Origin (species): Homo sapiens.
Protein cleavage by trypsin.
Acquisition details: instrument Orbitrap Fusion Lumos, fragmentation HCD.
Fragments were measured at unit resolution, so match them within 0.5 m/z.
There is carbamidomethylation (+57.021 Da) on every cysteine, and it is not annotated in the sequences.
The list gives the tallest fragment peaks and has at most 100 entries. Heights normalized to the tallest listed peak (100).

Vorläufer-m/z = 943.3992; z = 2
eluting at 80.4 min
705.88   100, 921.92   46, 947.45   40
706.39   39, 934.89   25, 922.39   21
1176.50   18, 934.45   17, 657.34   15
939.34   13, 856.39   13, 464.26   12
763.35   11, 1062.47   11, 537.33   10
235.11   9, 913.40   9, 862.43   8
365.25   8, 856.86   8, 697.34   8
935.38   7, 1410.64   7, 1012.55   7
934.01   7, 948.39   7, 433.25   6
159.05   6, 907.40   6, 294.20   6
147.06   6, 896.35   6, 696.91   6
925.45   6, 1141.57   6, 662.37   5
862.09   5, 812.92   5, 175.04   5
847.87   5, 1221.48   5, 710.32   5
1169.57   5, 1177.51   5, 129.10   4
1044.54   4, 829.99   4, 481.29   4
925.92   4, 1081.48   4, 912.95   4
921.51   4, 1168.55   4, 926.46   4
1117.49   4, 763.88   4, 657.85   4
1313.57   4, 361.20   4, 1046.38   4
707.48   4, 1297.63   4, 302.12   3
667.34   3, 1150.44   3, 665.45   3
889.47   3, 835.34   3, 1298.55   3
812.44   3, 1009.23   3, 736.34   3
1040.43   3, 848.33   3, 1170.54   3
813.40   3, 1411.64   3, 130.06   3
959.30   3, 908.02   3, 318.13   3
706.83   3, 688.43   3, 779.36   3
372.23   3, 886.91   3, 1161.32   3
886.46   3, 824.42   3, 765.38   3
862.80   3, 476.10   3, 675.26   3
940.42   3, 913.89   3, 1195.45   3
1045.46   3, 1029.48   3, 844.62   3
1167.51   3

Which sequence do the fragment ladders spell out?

The precursor at m/z 943.3992 with charge 2+ has a neutral mass of 1884.784 Da.

y ladder as read from the C-terminus, with water plus a proton (19.018) as the base:
y2 294.20: +275.18 = a gap (could be C(+57.02) + D, or F + K/Q, or K/Q + M(+15.99), in either order)
y3 365.25: +71.05 = A
y5 537.33: +172.08 = a gap (could be A + T, or D + G, in either order)
y6 665.45: +128.12 = K/Q
y7 736.34: +70.89 = A
y9 947.45: +211.11 = a gap (could be N + P, in either order)
y10 1062.47: +115.02 = D
y11 1176.50: +114.03 = N
y12 1313.57: +137.07 = H
y13 1410.64: +97.07 = P
Step from the final y ion to the whole peptide (MH+): 475.15 = a stretch that the mass alone does not identify

b series, reading in from the N-terminus, initial value a proton (1.007):
b? 175.04: +174.03 = a mass that would fit S + S
b? 361.20: +186.16 = W
b? 476.10: +114.90 = D
b? 710.32: +234.22 = a gap (could be A + Y, or F + S, or H + P, or M(+15.99) + S, in either order)
b? 824.42: +114.10 = N
b? 939.34: +114.92 = D
b? 1150.44: +211.10 = a gap (could be N + P, in either order)
b? 1221.48: +71.04 = A

Reading, N- to C-terminus: {174.03}WDPHND{211.10}A(K/Q){172.08}A{275.18} (unresolved stretches are given as masses).

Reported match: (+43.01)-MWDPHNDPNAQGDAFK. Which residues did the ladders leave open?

Gap 174.03 -> (+43.01)-M (174.046)
Gap 211.10 -> PN (211.096)
Gap 172.08 -> GD (172.048)
Gap 275.18 -> FK (275.163)
Total: 1884.785 Da calculated, 1884.784 Da from the precursor.

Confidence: 90%
Annotated peaks: 129.10 y1-H2O | 159.05 immonium W | 175.04 b1 | 294.20 y2 | 361.20 b2 | 365.25 y3 | 476.10 b3 | 537.33 y5 | 657.34 y12²⁺ | 665.45 y6 | 705.88 y13²⁺ | 710.32 b5 | 736.34 y7 | 763.35 y14²⁺ | 824.42 b6 | 856.39 y15²⁺ | 922.39 b7-NH3 | 934.45 precursor-H2O²⁺ | 939.34 b7 | 940.42 b7 13C | 947.45 y9 | 948.39 y9 13C | 1044.54 y10-H2O | 1062.47 y10 | 1150.44 b9 | 1176.50 y11 | 1177.51 y11 13C | 1221.48 b10 | 1313.57 y12 | 1410.64 y13 | 1411.64 y13 13C